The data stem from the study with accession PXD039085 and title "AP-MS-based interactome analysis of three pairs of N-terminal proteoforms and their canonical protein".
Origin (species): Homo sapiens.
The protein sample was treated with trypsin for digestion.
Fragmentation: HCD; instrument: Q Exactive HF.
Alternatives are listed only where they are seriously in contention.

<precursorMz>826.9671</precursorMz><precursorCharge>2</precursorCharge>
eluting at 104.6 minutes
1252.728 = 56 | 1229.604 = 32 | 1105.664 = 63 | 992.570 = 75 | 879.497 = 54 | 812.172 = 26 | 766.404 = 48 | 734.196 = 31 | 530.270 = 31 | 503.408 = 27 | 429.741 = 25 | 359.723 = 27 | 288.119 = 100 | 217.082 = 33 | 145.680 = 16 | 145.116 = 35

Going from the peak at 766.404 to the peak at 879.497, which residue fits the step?
The spacing comes out at 113.093. That corresponds to leucine or isoleucine (L/I), residue mass 113.084.

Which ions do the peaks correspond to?
b3	288.119
y9	992.570
y10	1105.664
y11	1252.728
y8	879.497
y7	766.404
b2	217.082
b5-H2O	530.270

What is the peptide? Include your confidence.
SEALFLLLSNFTGLK
How sure: 99%

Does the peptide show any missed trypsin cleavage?
The peptide contains none.

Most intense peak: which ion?
The peak at m/z 288.119 is assigned to b3, which represents the first 3 residues (SEA), charge 1+.

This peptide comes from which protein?
Prolyl 3-hydroxylase OGFOD1 (OGFOD1, Q8N543), residues 350 to 364.